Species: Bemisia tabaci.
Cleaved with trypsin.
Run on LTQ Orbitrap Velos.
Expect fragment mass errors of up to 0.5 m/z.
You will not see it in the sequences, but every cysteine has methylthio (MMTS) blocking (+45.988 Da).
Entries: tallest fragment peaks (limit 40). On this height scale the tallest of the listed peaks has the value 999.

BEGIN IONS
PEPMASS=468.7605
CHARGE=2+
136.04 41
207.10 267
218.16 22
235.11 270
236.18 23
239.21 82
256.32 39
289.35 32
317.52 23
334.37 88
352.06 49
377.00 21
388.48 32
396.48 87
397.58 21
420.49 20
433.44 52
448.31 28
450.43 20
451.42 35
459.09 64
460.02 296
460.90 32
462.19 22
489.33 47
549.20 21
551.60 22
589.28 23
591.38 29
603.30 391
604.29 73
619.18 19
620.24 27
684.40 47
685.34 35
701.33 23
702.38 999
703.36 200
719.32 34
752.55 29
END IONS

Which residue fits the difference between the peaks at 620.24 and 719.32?
A difference of 99.08 is observed; it matches valine (V), residue mass 99.07.

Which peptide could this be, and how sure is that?
1. AYVNTAVAK - 0.99

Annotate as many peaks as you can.
702.38,y7+
603.30,y6+
460.02,precursor-H2O++
235.11,b2+
207.10,a2+
703.36,y7+ M+1
334.37,b3+
604.29,y6+ M+1
684.40,y7-H2O+
489.33,y5+
136.04,imm Y
719.32,b7+
448.31,b4+
620.24,b6+
701.33,b7-H2O+
218.16,y2+
549.20,b5+